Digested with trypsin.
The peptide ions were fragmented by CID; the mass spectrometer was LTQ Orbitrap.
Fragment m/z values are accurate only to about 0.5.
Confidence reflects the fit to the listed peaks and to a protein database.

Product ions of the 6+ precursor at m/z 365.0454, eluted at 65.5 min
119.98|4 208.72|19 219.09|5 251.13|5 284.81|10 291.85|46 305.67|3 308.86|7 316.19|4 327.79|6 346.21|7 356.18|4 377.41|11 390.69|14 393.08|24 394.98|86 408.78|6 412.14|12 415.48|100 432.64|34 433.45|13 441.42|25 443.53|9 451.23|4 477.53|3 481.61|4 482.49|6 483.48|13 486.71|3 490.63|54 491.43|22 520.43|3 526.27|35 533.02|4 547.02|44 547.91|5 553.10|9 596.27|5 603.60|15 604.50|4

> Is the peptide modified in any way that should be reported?
Negative.

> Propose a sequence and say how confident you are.
LIHFVPRDNIVQHAELRK
Confidence: 0.99

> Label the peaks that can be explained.
547.02	b9++
526.27	y13+++
432.64	b7++
441.42	y7++
208.72	y3++
603.60	b10++
377.41	y6++
308.86	y5++
346.21	b3-H2O+
119.98	imm(F)
305.67	b5++